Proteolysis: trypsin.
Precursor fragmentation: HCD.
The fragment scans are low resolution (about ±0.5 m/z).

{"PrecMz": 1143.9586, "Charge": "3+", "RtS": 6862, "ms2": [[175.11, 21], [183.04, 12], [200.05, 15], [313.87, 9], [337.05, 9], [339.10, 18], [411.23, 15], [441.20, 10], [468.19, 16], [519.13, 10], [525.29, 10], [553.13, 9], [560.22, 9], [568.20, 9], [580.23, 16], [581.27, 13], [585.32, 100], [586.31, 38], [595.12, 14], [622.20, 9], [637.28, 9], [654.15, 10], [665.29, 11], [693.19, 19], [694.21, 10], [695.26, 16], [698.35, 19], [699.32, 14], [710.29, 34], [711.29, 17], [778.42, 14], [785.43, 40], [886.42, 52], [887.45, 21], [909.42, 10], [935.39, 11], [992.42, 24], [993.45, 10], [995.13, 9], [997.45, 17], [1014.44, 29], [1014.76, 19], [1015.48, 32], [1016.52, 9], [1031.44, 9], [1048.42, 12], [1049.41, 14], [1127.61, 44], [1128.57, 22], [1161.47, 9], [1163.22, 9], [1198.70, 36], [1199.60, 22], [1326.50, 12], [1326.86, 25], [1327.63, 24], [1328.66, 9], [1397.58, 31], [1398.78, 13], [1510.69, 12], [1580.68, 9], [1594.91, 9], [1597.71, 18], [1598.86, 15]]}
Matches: {"AQNGPLEPQILQDTLTLSLAQALQTSLPEALR": 0.99}
Mods: none; Theoretical neutral mass: 3428.8515 Da; Precursor error: +0.7 ppm; Matched intensity: 59%; Precursor neutral mass: 3428.854 Da
Matched peaks: 175.11 [y1] | 183.04 [b2-NH3] | 200.05 [b2] | 468.19 [b5] | 585.32 [y5] | 586.31 [y5 iso1] | 698.35 [y6] | 710.29 [b7] | 711.29 [b7 iso1] | 785.43 [y7] | 886.42 [y8] | 887.45 [y8 iso1] | 935.39 [b9] | 1014.44 [y9] | 1031.44 [b10-NH3] | 1048.42 [b10] | 1127.61 [y10] | 1128.57 [y10 iso1] | 1161.47 [b11] | 1198.70 [y11] | 1199.60 [y11 iso1] | 1326.86 [y12] | 1397.58 [y13] | 1398.78 [y13 iso1] | 1510.69 [y14] | 1597.71 [y15] | 1598.86 [y15 iso1]